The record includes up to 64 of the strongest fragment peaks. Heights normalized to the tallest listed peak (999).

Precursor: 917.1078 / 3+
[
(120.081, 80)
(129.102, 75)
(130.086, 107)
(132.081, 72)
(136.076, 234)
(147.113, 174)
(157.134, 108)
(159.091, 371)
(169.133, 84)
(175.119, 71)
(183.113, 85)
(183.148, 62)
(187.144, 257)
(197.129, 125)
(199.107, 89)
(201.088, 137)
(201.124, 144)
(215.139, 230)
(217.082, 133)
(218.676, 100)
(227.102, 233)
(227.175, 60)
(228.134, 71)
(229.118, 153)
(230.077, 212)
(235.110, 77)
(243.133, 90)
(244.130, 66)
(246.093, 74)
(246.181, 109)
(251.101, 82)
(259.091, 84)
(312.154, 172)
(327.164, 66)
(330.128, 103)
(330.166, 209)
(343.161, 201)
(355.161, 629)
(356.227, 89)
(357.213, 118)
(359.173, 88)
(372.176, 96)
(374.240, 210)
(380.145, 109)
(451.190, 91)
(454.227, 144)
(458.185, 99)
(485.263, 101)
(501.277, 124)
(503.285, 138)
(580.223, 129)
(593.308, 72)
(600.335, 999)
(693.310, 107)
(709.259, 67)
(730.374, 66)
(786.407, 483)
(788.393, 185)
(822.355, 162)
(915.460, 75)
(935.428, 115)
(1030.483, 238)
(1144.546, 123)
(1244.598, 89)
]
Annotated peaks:
y1	147.113
y2	246.181
y3	374.240
y4	503.285
y5	600.335
y6	786.407
y7	915.460
y8	1030.483
b2	215.139
b3	330.166
b6	693.310
b7	822.355
b8	935.428
y1-H2O	129.102
y1-NH3	130.086
y3-H2O	356.227
y3-NH3	357.213
b2-H2O	197.129
b3-H2O	312.154
b10-H2O	1144.546
a2	187.144
int PE-CO	199.107
int AE	201.088
int DL-CO	201.124
int TD	217.082
int PE	227.102
int LL	227.175
int LN	228.134
int DL	229.118
int ND	230.077
int EL	243.133
int EE	259.091
int AEE	330.128
int LND	343.161
int PEQ	355.161
int EEL	372.176
int TDY	380.145
int PEQV	454.227
int NDLD	458.185
int EELL	485.263
imm. Y	136.076
imm. W	159.091
Peptide matches: {"ITDYAEELLNDLDTLDEWPEQVK": "99%"}
Modified residues: none; Chemical formula: C122H185N27O45; Monoisotopic mass: 2748.3018 Da; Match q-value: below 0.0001; Protein's organism: Proteus mirabilis; Neutral mass: 2748.302 Da; Order not fixed by the main ion series: I1-T2, Y4-E6, L9-L15

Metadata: Species in the dataset: Candida albicans and Proteus mirabilis HI4320. Protease: trypsin. Mass spectrometer used: Q Exactive HF.